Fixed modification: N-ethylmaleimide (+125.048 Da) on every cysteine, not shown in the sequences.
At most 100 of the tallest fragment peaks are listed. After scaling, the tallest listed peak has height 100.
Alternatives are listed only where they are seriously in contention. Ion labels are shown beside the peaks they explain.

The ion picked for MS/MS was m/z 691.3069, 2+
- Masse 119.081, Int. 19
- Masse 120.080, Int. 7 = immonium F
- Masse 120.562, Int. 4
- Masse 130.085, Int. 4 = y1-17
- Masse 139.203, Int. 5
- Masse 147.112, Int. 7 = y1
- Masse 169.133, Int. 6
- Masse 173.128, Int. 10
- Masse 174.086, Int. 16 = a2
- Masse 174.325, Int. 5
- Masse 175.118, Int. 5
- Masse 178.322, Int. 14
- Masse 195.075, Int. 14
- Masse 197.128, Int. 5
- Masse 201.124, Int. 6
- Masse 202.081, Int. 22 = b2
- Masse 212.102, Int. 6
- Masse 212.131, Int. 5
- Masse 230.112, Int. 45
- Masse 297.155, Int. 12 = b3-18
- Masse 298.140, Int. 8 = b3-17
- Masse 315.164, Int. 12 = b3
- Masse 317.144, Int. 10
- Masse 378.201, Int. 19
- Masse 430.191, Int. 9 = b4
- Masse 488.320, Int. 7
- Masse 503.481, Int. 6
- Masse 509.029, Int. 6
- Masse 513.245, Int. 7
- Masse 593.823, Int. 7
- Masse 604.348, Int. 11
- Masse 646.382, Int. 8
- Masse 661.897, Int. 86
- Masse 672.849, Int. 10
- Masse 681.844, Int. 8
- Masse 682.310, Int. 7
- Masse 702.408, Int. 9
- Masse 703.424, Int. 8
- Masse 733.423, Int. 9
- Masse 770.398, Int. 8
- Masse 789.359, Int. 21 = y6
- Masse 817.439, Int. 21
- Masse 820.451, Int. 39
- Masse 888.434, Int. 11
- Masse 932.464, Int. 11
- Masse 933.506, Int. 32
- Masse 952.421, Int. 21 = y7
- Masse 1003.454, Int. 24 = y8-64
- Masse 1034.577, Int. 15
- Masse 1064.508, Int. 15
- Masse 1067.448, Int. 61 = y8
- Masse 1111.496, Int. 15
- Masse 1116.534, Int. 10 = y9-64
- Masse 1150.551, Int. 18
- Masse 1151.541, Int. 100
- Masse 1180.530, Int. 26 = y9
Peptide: NSLDYFNM(+15.99)AYK
P(correct): 0.99
Mods: oxidation on M8
Error: -2.0 ppm
Bond coverage: 5 of 10
Measured neutral mass: 1380.599 Da
Residues whose order the peaks leave open: N1-S2, F6-Y10
Probably mixed in: ASSTTLSSSLASIR (2+, m/z 690.87): y1 175.118, y6 646.382, y7 733.423, y8 820.451, y10 1034.577

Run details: Organisms in this study: Yarrowia lipolytica and Rhodotorula toruloides. Protease used: trypsin. Method used for fragmentation: HCD.